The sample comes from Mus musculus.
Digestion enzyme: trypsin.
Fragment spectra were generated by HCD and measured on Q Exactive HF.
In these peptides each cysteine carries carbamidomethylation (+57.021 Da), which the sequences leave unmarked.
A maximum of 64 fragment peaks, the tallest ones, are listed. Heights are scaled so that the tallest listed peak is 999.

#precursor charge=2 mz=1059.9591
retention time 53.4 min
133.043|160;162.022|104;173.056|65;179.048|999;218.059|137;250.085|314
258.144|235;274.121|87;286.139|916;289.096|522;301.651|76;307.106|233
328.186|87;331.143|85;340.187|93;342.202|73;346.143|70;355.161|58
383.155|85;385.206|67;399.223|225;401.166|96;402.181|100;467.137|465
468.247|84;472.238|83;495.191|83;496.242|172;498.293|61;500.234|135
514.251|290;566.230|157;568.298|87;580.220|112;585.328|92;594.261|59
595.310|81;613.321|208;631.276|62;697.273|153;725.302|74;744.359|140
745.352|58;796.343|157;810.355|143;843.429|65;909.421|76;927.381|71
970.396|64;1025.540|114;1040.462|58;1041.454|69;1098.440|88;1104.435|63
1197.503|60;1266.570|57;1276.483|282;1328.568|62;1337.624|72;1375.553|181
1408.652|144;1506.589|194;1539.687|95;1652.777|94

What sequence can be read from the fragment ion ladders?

Precursor at m/z 1059.9591 and 2+, hence neutral mass 2117.904 Da.

y series (read from the C-terminus; start 19.018, water plus a proton):
y1 179.048: +160.030 = C(+57.02)
y2 250.085: +71.037 = A
y3 307.106: +57.021 = G
y4 467.137: +160.031 = C(+57.02)
y5 580.220: +113.083 = L/I
y(n) 1104.435: +524.215 = an unassigned stretch
y(n) 1276.483: +172.048 = a gap, perhaps D + G
y(n) 1375.553: +99.070 = V
y(n) 1506.589: +131.036 = M
Beyond the last y ion, up to the whole peptide (MH+): 612.32 = an unassigned stretch

b ladder (N-terminus first), start = proton (1.007):
b2 173.056: +172.049 = a gap, perhaps D + G
b3 286.139: +113.083 = L/I
b4 399.223: +113.084 = L/I
b5 514.251: +115.028 = D
b6 613.321: +99.070 = V
b7 744.359: +131.038 = M
b8 843.429: +99.070 = V
b(n) 1266.570: +423.141 = an unassigned stretch
b(n) 1337.624: +71.054 = A
b(n) 1408.652: +71.028 = A
b(n) 1539.687: +131.035 = M
b(n) 1652.777: +113.090 = L/I

Given the precursor mass, the b ion at 1266.570 and the y ion at 1104.435 break bonds that are 251.09 apart: a gap, perhaps H + N

What the steps support is <172.049>LLDVMV<172.048><251.09>AAMLCGAC; they leave the rest open. L is written for L/I.

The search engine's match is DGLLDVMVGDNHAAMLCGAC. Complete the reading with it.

- DG: calculated 172.048, observed 172.049
- GD: calculated 172.048, observed 172.048
- NH: calculated 251.102, observed 251.09
The peptide's calculated mass is 2117.900 Da.

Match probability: 99%
Peak annotations: y1 179.05, b3 286.14, y3-H2O 289.10, y4 467.14, y2 250.09, b5 514.25, y12 1276.48, a3 258.14, y3 307.11, b4 399.22, b6 613.32, y14 1506.59, y13 1375.55, b5-H2O 496.24, imm C(cam) 133.04, b14 1408.65, b7 744.36, internal-CG 218.06, y5 580.22, internal-LCGA 402.18, b15 1539.69, b16 1652.78, internal-LC 274.12, internal-LDV 328.19, internal-LCG 331.14, b6-H2O 595.31, internal-LLD 342.20, b13 1337.62, internal-DVM 346.14, b2 173.06, b8 843.43, y10 1104.44, b12 1266.57